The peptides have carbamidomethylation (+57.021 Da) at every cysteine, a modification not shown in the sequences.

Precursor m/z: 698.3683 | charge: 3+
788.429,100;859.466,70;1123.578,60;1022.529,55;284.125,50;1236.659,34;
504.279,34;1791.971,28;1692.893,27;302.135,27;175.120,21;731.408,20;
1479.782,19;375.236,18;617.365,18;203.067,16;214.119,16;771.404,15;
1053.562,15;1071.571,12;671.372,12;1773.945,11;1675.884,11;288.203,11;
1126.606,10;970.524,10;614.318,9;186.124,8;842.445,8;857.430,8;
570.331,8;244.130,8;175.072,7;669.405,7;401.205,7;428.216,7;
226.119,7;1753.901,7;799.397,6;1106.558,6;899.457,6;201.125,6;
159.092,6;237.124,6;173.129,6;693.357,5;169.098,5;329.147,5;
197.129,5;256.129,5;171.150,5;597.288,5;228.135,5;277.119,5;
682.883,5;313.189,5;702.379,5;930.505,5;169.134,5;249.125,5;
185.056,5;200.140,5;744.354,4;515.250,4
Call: DSVVNVDKLTYAGNLESLR
Estimated probability: 0.99
Monoisotopic mass: 2092.0800 Da; Precursor error: +1.4 ppm; Matched intensity: 86%; Backbone bonds with an ion: 17 of 18; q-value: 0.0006; Organism: Enterobacter cloacae; Stretches of unproven order: D1-S2
Fragment annotation: 175.120 y1; 288.203 y2; 375.236 y3; 504.279 y4; 617.365 y5; 731.408 y6; 788.429 y7; 859.466 y8; 1022.529 y9; 1123.578 y10; 1236.659 y11; 682.883 y12++; 1479.782 y13; 1692.893 y15; 1791.971 y16; 203.067 b2; 302.135 b3; 401.205 b4; 515.250 b5; 614.318 b6; 970.524 b9; 1071.571 b10; 244.130 y4-NH3++; 771.404 y7-NH3; 842.445 y8-NH3; 1106.558 y10-NH3; 1675.884 y15-NH3; 1773.945 y16-H2O; 185.056 b2-H2O; 284.125 b3-H2O; 597.288 b6-NH3; 1053.562 b10-H2O; 175.072 a2; 173.129 int(SL-CO); 186.124 int(VN-CO); 200.140 int(NL-CO); 201.125 int(SL); 214.119 int(VN); 228.135 int(NL); 313.189 int(VVN); 329.147 int(NVD); 428.216 int(VNVD)

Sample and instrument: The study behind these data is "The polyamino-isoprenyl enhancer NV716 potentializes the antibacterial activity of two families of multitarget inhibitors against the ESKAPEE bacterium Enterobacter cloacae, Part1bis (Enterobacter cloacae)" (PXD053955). Species: Enterobacter cloacae. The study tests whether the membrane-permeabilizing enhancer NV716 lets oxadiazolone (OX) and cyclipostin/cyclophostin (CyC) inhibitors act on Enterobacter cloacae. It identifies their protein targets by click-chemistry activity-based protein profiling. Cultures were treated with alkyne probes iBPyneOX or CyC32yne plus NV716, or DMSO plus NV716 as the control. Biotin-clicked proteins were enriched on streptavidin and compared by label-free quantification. Recorded for this sample: strain: ATCC 23355; material: cell lysate; extract: streptavidin enrichment of click-labelled proteins. Proteins were subjected to digestion with trypsin. Which instrument? Q Exactive Plus. Fragment peaks have been charge-reduced to 1+ wherever their charge could be determined.